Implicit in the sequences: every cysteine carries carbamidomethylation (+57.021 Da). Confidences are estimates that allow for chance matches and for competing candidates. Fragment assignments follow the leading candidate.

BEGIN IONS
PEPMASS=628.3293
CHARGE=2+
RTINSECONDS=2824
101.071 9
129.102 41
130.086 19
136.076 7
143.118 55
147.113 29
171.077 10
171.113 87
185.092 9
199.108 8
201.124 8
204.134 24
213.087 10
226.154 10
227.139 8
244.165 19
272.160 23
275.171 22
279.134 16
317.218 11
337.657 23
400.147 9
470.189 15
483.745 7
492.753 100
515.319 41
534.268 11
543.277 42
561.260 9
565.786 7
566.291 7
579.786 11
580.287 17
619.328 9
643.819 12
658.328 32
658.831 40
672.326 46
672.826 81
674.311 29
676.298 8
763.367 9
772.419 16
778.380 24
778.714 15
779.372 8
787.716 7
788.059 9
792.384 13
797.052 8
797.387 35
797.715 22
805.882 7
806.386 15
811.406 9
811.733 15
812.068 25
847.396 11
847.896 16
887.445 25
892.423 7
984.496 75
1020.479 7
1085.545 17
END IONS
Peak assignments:
147.113 y1+ +K
204.134 y2+ +G
317.218 y3+ +L
515.319 y5+ +PT
772.419 y7+ +EQ
887.445 y8+ +D
984.496 y9+ +P
492.753 y9++
1085.545 y10+ +T
543.277 y10++
171.113 b2+ +AV
272.160 b3+ +T
129.102 y1-H2O+
130.086 y1-NH3+
483.745 y9-H2O++
534.268 y10-H2O++
143.118 a2+
244.165 a3+
619.328 prec-H2O++
185.092 int. PD-CO
199.108 int. TP
201.124 int. VT
213.087 int. PD
470.189 int. PDEQ
101.071 immonium Q
Candidates:
* AVTPDEQPTLGK: 99%
Chemical formula: C54H90N14O20; Error: -1.2 ppm; Bonds covered: 8 of 11; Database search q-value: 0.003; Protein match: Ermin (ERMN, Q8TAM6); Taxon: Homo sapiens; Specificity: one end was not made by the enzyme

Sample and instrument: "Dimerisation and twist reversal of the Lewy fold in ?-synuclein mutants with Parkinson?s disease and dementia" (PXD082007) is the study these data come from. The biological material was derived from Homo sapiens. Sample details: material: brain; extract: sarkosyl-insoluble fraction; method: label-free LC-MS/MS, Q Exactive Plus. Proteins were digested with trypsin. Spectra were acquired by HCD fragmentation.